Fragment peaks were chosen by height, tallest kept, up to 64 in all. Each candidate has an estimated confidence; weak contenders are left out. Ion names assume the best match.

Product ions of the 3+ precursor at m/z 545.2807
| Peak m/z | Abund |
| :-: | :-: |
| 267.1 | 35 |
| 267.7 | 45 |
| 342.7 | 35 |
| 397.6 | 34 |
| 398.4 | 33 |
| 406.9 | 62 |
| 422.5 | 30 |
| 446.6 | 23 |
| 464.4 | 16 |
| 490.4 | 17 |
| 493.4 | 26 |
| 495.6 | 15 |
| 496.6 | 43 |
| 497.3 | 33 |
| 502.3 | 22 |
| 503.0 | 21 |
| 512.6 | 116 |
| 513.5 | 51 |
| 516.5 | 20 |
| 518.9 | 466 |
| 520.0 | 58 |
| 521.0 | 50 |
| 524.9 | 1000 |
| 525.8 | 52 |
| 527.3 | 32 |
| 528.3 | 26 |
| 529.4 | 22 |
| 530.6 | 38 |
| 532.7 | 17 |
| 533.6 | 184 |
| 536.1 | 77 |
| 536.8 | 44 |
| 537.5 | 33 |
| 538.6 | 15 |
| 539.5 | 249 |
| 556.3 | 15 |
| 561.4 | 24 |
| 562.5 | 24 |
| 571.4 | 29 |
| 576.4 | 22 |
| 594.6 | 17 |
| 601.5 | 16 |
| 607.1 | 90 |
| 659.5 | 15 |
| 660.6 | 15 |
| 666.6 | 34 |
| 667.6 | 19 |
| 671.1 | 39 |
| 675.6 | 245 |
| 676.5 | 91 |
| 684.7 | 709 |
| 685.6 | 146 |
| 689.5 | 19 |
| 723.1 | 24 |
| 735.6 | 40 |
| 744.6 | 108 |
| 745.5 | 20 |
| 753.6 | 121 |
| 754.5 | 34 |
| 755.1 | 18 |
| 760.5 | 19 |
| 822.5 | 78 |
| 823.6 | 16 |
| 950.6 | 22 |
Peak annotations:
y3	422.5
y4	537.5
y6^2	406.9
y9^2	571.4
y11^2	684.7
b2	267.1
b4	493.4
b7	822.5
b8	950.6
b10^2	607.1
b11^2	671.1
b12^2	744.6
y11-18^2	675.6
b5-18	576.4
prec-18^3	539.5
y4 13C	538.6
b7 13C	823.6
Leading candidate: [Formyl]-THPETLDKFDKFK - probable, 90%
Molecular formula: C75H112N18O23
Precursor mass error: +3.4 ppm
Bond coverage: 8 of 12
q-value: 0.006
Organism: Mus musculus

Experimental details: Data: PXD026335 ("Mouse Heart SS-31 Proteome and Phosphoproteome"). The biological source of the sample is Mus musculus. Hearts ground in liquid nitrogen, lysed in 8 M urea, reduced, alkylated and trypsin-digested, then desalted on tC18. Phosphopeptides enriched by Fe-IMAC; nanoLC C18 90 min gradient on an Orbitrap Velos, top-20 CID data-dependent acquisition. The sample: material: heart; extract: phosphopeptide enrichment (Fe-IMAC); method: LTQ Orbitrap Velos, CID ion trap MS/MS. Digestion was done with trypsin. Note that fragmentation was by CID. Low-resolution MS/MS; allow 0.5 m/z on fragment masses.